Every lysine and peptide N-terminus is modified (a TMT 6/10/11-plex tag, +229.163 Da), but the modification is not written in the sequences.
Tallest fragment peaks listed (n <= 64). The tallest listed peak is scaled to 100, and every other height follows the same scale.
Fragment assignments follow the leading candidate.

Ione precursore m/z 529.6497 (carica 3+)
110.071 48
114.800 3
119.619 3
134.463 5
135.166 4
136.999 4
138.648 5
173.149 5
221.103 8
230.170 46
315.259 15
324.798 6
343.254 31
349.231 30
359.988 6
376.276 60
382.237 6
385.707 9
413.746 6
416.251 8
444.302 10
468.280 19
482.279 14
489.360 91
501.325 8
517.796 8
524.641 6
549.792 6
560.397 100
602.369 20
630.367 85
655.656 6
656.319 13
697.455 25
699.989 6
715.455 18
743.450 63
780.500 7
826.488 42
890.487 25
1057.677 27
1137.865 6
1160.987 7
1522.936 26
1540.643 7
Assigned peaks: y1 (376.28) | y2 (489.36) | y3 (560.40) | y4 (697.46) | y4^2 (349.23) | b1 (343.25) | b2 (444.30) | b3 (501.33) | b4 (630.37) | b5 (743.45) | b6 (890.49) | b8^2 (549.79) | b6-CH4SO (826.49) | a1 (315.26) | a4 (602.37) | a5 (715.46) | imm(H) (110.07) | intact tag (230.17)
Peptide matches: {"ITGEIM(ox)HALK": "99%"}
Modified residues: oxidation on M6
Precursor error: +0.3 ppm
Explained intensity: 76%
Observed mass: 1585.927 Da

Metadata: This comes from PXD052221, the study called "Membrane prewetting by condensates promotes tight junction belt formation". Source species: Canis lupus familiaris. Sample details: strain: MDCK-II. Proteins were proteolysed with trypsin. What were the spectra measured on? Orbitrap Fusion Lumos.